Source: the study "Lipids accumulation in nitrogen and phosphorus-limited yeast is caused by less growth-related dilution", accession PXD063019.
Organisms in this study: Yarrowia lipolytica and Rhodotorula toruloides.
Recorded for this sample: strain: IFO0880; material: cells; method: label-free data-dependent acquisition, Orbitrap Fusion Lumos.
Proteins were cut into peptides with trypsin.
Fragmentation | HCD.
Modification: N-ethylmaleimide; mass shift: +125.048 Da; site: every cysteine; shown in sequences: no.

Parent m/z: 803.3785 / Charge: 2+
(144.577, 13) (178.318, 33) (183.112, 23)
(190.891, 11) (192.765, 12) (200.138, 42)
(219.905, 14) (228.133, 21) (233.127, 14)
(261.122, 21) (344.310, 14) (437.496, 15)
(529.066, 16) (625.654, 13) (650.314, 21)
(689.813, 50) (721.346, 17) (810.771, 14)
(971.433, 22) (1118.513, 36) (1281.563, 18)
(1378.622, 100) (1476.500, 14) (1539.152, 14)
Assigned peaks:
a(2): 200.138
b(2): 228.133
internal-PY-CO: 233.127
internal-PY: 261.122
y(7): 650.314
y(13)²⁺: 689.813
y(8): 721.346
y(10): 971.433
y(11): 1118.513
y(12): 1281.563
y(13): 1378.622
Candidates, best first:
* QVPYFSYAGSSNASK (0.90)
Molecular formula: C72H104N18O24 | Mass error: -2.9 ppm | Matched intensity: 64% | Observed mass: 1604.742 Da